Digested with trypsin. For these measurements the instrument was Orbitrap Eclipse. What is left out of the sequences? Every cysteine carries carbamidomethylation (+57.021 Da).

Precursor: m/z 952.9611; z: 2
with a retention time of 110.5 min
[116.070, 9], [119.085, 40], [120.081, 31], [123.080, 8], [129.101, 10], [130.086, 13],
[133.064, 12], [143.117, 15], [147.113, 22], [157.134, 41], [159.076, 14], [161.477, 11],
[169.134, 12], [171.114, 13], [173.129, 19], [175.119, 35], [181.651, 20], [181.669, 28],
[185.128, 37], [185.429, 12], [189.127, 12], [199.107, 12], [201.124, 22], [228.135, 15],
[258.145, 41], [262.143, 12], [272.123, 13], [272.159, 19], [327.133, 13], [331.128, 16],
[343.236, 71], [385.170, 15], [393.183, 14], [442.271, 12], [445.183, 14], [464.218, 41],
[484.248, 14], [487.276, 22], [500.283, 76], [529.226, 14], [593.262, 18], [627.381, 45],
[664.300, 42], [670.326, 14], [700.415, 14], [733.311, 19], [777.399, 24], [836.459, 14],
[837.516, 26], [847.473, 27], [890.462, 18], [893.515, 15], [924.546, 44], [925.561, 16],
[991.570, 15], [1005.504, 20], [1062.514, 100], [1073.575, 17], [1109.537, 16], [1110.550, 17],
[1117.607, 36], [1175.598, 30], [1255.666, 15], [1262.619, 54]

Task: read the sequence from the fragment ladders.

Taking the precursor at m/z 952.9611 with its charge of 2+, we get a neutral mass of 1903.908 Da.

y-ion series, C-terminus onward, starting at 19.018 (water plus a proton):
y1 147.113: +128.095 = K
y2 262.143: +115.030 = D
y3 393.183: +131.040 = M
y4 464.218: +71.035 = A
y5 593.262: +129.044 = E
y6 664.300: +71.038 = A
y8 890.462: +226.162 = possibly L/I + L/I
y9 1005.504: +115.042 = D
y10 1062.514: +57.010 = G
y11 1175.598: +113.084 = L/I
y12 1262.619: +87.021 = S
Subtract the last y ion from the whole peptide (MH+): 642.30 = a gap of unknown composition

b ions, from the N-terminus, starting at a proton (1.007):
b2 185.128: +184.121 = a gap consistent with A + L/I
b3 272.159: +87.031 = S

The complement of y 1262.619 lies 371.14 from b 272.159: a gap of unknown composition

These steps get as far as <gap 184.121>S<gap 371.14>SLGD<gap 226.162>AEAMDK, leaving the gaps open. Leu and Ile weigh the same, so both are written L.

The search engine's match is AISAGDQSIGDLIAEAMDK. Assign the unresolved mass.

Gap 184.121 -> AI (184.121)
Gap 371.14 -> AGDQ (371.144)
Gap 226.162 -> LI (226.168)
Whole peptide: calculated 1903.920 Da, measured 1903.908.

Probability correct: 90%
Peaks accounted for: 1062.514 [y10], 1262.619 [y12], 664.300 [y6], 157.134 [a2], 464.218 [y4], 258.145 [int. SIG], 185.128 [b2], 1175.598 [y11], 147.113 [y1], 1005.504 [y9], 272.159 [b3], 890.462 [y8], 593.262 [y5], 1110.550 [b12-H2O], 331.128 [int. DQS], 393.183 [y3], 130.086 [y1-NH3], 272.123 [int. AEA], 262.143 [y2], 129.101 [y1-H2O]